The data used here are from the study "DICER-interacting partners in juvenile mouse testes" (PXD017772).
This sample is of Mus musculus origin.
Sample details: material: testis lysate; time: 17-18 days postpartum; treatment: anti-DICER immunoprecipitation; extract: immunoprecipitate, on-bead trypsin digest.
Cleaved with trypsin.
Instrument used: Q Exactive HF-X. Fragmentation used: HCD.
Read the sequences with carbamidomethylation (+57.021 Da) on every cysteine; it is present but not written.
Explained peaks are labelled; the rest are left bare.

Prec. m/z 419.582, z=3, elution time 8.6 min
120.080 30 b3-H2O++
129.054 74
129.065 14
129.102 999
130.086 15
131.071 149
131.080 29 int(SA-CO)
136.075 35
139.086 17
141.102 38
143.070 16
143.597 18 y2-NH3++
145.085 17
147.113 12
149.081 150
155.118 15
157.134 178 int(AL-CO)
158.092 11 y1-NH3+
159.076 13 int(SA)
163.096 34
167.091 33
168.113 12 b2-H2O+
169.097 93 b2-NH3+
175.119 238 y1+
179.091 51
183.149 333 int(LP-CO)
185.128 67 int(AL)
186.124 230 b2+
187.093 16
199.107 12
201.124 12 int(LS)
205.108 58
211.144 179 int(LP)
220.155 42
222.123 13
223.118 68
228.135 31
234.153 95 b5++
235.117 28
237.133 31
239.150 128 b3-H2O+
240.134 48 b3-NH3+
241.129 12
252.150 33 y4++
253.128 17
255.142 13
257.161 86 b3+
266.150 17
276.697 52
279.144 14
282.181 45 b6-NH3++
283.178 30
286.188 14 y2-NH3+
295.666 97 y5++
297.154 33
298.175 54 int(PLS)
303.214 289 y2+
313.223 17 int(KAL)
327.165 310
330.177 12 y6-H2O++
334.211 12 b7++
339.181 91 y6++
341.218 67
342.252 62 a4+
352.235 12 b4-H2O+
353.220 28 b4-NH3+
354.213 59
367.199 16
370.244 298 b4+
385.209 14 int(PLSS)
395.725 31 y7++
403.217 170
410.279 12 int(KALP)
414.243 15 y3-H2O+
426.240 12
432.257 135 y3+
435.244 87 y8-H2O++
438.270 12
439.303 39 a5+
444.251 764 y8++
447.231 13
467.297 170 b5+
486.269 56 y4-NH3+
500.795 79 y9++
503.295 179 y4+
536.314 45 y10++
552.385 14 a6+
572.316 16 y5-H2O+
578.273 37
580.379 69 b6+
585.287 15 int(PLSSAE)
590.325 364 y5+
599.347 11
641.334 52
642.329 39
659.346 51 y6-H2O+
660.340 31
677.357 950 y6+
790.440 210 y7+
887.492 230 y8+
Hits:
  GKALPLSSAEKR - 99%
Calculated monoisotopic mass: 1255.7248 Da | Backbone bonds with an ion: 10 of 11 | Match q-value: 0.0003 | Protein's organism: Mus musculus | Measured neutral mass: 1255.724 Da | Residues the ladder does not order: G1-K2